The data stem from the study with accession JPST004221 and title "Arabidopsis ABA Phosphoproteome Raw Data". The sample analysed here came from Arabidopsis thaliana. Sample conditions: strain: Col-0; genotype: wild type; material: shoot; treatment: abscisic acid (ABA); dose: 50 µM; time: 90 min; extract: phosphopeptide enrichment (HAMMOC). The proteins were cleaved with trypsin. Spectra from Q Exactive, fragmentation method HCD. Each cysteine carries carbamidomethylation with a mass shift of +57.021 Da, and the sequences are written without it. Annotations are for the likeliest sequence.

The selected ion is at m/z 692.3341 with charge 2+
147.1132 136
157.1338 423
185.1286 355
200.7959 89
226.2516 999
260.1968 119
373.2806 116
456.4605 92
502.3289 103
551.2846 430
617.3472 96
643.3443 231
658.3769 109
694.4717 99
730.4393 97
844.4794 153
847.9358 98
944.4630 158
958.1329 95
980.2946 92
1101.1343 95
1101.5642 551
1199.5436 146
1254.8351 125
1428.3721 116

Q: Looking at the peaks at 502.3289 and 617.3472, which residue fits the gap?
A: The gap amounts to 115.0183; the matching residue is aspartate (D) at residue mass 115.0269.

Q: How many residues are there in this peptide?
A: Peptide length = 12 residues.

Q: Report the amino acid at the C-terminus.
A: The residue is lysine (K).

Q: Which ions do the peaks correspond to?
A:
147.11	y1
260.20	y2
373.28	y3
502.33	y4
617.35	y5
730.44	y6
844.48	y7
1199.54	y10
185.13	b2
1101.56	y10-H3PO4
551.28	y10-H3PO4 2+
157.13	a2
643.34	parent-H3PO4 2+

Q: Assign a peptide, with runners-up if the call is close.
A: ALGS(+79.97)MNLDELLK, high, 99%